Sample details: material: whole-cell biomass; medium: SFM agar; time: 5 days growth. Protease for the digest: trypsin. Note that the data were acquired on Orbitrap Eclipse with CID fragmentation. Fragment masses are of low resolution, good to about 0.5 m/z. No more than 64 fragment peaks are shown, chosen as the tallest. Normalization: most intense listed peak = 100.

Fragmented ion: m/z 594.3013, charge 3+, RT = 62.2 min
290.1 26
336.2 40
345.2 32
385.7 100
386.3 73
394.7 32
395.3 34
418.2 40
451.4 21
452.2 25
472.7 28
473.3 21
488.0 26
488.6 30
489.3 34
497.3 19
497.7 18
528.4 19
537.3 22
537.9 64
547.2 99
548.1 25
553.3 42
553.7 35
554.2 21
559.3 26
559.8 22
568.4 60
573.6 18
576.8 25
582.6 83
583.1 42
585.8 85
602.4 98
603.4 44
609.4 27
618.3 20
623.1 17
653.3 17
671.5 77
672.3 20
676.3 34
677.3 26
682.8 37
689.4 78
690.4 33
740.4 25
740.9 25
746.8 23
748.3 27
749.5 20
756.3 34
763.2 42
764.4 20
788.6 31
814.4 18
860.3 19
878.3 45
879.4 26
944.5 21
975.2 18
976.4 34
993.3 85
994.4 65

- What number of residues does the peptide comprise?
  It has 13 residues.

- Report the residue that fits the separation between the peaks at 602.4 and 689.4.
  Observed 87.0, residue mass 87.0, matched to serine (S).

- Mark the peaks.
  290.1 -> y(2) +DR | 418.2 -> y(3) +Q | 547.2 -> y(4) +E | 676.3 -> y(5) +E | 763.2 -> y(6) +S | 878.3 -> y(7) +D | 993.3 -> y(8) +D | 497.3 -> y(8)++ | 489.3 -> b(2) +[TMTpro]-AL | 602.4 -> b(3) +L | 689.4 -> b(4) +S | 788.6 -> b(5) +V | 452.2 -> b(6)++ +D | 553.3 -> b(8)++ +DS | 618.3 -> b(9)++ +E | 682.8 -> b(10)++ +E | 860.3 -> y(7)-H2O | 671.5 -> b(4)-H2O | 548.1 -> y(4) M+1 | 603.4 -> b(3) M+1 | 672.3 -> b(4)-H2O M+1 | 690.4 -> b(4) M+1 | 764.4 -> y(6) M+1 | 879.4 -> y(7) M+1 | 994.4 -> y(8) M+1

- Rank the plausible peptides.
  [TMTpro]-ALLSVDDSEEQDR
Assignment confidence: confident, 99%

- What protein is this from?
  Chromosome (Plasmid) partitioning protein ParB (KY5_4056c, A0A291QC70), residues 245 to 257.

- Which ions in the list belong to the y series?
  y2, y3, y4, y5, y6, y7 and y8.